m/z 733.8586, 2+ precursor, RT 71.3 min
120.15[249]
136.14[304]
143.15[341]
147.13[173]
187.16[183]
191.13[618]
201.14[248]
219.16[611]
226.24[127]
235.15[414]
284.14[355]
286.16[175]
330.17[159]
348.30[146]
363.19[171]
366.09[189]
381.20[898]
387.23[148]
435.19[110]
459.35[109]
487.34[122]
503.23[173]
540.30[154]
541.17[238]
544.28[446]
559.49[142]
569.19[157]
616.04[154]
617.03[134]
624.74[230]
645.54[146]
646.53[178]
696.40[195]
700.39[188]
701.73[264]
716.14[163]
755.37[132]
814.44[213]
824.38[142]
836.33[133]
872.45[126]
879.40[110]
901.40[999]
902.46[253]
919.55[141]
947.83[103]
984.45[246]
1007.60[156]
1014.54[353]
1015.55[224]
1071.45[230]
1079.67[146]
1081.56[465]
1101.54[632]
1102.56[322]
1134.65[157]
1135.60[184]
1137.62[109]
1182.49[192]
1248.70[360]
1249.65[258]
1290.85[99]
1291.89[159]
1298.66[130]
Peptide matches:
#1 SMFSLSNGVYPHK (prob. 0.99)
PTMs: none | Precursor error: +0.2 ppm | Matched intensity: 55% | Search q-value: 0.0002 | Source protein: Large ribosomal subunit protein eL6 (rpl6, Q567N5) | Residues: 250-262 | Species: Danio rerio | Observed mass: 1465.703 Da | Stretches of unproven order: S1-M2
Fragment annotation:
120.15[249] = F immonium
136.14[304] = Y immonium
143.15[341] = ?
147.13[173] = y1
187.16[183] = ?
191.13[618] = a2
201.14[248] = b2-H2O
219.16[611] = b2
226.24[127] = ?
235.15[414] = ?
284.14[355] = y2
286.16[175] = ?
330.17[159] = ?
348.30[146] = ?
363.19[171] = y3-H2O
366.09[189] = b3
381.20[898] = y3
387.23[148] = ?
435.19[110] = b4-H2O
459.35[109] = ?
487.34[122] = ?
503.23[173] = ?
540.30[154] = ?
541.17[238] = ?
544.28[446] = y4
559.49[142] = ?
569.19[157] = ?
616.04[154] = ?
617.03[134] = ?
624.74[230] = y11++
645.54[146] = ?
646.53[178] = ?
696.40[195] = ?
700.39[188] = y6
701.73[264] = ?
716.14[163] = ?
755.37[132] = ?
814.44[213] = y7
824.38[142] = b8
836.33[133] = ?
872.45[126] = ?
879.40[110] = ?
901.40[999] = y8
902.46[253] = y8 13C
919.55[141] = ?
947.83[103] = ?
984.45[246] = ?
1007.60[156] = ?
1014.54[353] = y9
1015.55[224] = y9 13C
1071.45[230] = ?
1079.67[146] = ?
1081.56[465] = ?
1101.54[632] = y10
1102.56[322] = y10 13C
1134.65[157] = ?
1135.60[184] = ?
1137.62[109] = ?
1182.49[192] = ?
1248.70[360] = y11
1249.65[258] = y11 13C
1290.85[99] = ?
1291.89[159] = ?
1298.66[130] = ?

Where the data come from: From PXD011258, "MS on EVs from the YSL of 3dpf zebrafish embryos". The origin of the sample is Danio rerio. The sample: material: extracellular vesicles. The protease used was trypsin. Fragmentation by HCD; spectra measured on LTQ Orbitrap. MS2 resolution: low (0.5 m/z tolerance).